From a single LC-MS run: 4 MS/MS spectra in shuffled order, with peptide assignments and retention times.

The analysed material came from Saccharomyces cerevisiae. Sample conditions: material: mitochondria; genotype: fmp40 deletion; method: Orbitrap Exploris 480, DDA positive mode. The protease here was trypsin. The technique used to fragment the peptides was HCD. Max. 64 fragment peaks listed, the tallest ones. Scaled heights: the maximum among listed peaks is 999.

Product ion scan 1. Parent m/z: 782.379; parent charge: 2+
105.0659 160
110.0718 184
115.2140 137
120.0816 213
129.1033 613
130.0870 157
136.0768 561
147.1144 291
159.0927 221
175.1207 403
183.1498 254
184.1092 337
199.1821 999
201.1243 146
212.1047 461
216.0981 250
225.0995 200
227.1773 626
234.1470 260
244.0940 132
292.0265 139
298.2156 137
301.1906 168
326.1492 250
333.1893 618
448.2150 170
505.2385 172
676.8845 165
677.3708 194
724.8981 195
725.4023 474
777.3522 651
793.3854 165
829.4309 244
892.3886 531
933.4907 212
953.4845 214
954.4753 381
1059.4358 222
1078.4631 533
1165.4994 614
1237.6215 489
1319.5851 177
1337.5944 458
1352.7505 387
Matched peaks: 175.1207 y(1)+ +R; 333.1893 y(3)+ +AS; 448.2150 y(4)+ +N[Deamidated]; 505.2385 y(5)+ +G; 777.3522 y(8)+ +GSQ; 892.3886 y(9)+ +D; 1078.4631 y(10)+ +W; 1165.4994 y(11)+ +S; 1337.5944 y(13)+ +AT; 227.1773 b(2)+ +LL; 298.2156 b(3)+ +A; 1319.5851 y(13)-H2O+; 199.1821 a(2)+; 216.0981 int. SQ; 244.0940 int. GN[Deamidated]A; 159.0927 imm W
Rank 1: LLATSWDGSQGN[Deamidated]ASR
ID confidence: almost certain
RT: 39.1 min

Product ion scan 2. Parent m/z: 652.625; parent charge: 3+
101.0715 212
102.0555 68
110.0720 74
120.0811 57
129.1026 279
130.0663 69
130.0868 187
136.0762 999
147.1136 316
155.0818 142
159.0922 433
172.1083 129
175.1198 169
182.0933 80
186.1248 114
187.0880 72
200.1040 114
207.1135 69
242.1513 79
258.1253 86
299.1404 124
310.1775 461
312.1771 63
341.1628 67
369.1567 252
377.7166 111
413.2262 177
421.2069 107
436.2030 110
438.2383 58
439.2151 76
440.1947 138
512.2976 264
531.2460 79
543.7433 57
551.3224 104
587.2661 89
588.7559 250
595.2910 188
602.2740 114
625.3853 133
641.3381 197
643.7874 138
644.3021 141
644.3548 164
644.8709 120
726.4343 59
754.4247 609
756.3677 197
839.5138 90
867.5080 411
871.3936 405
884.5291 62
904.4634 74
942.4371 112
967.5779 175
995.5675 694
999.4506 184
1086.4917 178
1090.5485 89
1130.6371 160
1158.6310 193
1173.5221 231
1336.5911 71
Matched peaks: 175.1198 y(1)+ +R; 312.1771 y(2)+ +H; 413.2262 y(3)+ +T; 207.1135 y(3)++; 512.2976 y(4)+ +V; 641.3381 y(5)+ +E; 756.3677 y(6)+ +D; 871.3936 y(7)+ +N[Deamidated]; 436.2030 y(7)++; 942.4371 y(8)+ +A; 999.4506 y(9)+ +G; 1086.4917 y(10)+ +S; 543.7433 y(10)++; 1173.5221 y(11)+ +S; 587.2661 y(11)++; 1336.5911 y(12)+ +Y; 200.1040 b(2)+ +QA; 182.0933 b(2)-H2O+; 369.1567 b(3)-NH3+; 439.2151 b(4)-H2O+; 440.1947 b(4)-NH3+; 602.2740 b(5)-H2O+; 101.0715 a(1)+; 172.1083 a(2)+; 258.1253 int. AW; 102.0555 imm E; 110.0720 imm H; 136.0762 imm Y; 159.0922 imm W
Rank 1: QAWAYYSSGAN[Deamidated]DEVTHR
ID confidence: almost certain
RT: 32.9 min

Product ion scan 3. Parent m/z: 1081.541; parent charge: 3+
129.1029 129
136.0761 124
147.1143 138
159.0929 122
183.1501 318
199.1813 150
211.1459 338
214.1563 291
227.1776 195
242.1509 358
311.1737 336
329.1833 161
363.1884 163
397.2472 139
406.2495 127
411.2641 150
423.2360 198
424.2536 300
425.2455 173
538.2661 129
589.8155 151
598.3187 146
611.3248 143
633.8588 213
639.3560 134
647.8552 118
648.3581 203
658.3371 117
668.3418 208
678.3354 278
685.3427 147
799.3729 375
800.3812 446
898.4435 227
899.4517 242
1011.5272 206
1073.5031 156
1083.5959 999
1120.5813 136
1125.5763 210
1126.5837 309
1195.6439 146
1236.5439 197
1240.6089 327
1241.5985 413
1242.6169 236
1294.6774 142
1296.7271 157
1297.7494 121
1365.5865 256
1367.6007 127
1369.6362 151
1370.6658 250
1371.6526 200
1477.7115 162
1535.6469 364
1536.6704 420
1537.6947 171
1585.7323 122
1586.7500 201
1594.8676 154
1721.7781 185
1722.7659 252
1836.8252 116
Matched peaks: 423.2360 y(3)+ +TFR; 538.2661 y(4)+ +D; 685.3427 y(5)+ +F; 799.3729 y(6)+ +N; 898.4435 y(7)+ +V; 1011.5272 y(8)+ +L; 1125.5763 y(9)+ +N; 1240.6089 y(10)+ +N[Deamidated]; 1369.6362 y(11)+ +E; 1585.7323 y(13)+ +SE; 211.1459 b(2)+ +LP; 411.2641 b(4)+ +LS; 1195.6439 b(11)+; 598.3187 b(11)++; 1294.6774 b(12)+ +V; 647.8552 b(12)++; 589.8155 b(11)-NH3++; 183.1501 a(2)+; 136.0761 imm Y; 899.4517 y(7)+ isotope
Rank 1: LPLSLADKENNVIYSSEEN[Deamidated]NLVNFDTFR
ID confidence: highly likely
Other candidates: LPLSLADKENNVIYSSEENN[Deamidated]LVNFDTFR (less likely)
RT: 71.3 min

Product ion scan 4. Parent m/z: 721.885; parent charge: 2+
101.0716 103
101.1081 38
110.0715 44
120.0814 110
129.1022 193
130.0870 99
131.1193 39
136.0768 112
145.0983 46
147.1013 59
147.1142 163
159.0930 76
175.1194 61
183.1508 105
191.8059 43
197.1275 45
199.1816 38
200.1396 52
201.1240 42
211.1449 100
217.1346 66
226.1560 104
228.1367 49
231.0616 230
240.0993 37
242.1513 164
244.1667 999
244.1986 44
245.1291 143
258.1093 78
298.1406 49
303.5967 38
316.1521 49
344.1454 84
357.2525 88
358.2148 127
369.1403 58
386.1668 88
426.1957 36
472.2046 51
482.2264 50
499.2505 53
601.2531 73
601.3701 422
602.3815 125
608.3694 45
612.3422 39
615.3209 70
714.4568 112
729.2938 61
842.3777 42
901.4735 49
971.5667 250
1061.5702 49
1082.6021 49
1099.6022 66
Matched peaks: 147.1142 y(1)+ +K; 244.1667 y(2)+ +P; 357.2525 y(3)+ +I; 601.3701 y(5)+ +PF; 714.4568 y(6)+ +L; 971.5667 y(8)+ +EQ; 1099.6022 y(9)+ +Q; 231.0616 b(2)+ +N[Deamidated]D; 344.1454 b(3)+ +L; 472.2046 b(4)+ +Q; 601.2531 b(5)+ +E; 729.2938 b(6)+ +Q; 842.3777 b(7)+ +L; 129.1022 y(1)-H2O+; 130.0870 y(1)-NH3+; 226.1560 y(2)-H2O+; 1082.6021 y(9)-NH3+; 316.1521 a(3)+; 183.1508 int. LP-CO; 211.1449 int. LP; 217.1346 int. PF-CO; 240.0993 int. QE-H2O; 242.1513 int. LQ; 245.1291 int. PF; 258.1093 int. QE; 358.2148 int. LPF; 386.1668 int. QEQ; 499.2505 int. LQEQ; 101.0716 imm Q; 101.1081 imm K; 120.0814 imm F
Rank 1: N[Deamidated]DLQEQLPFIPK
ID confidence: almost certain
RT: 72.1 min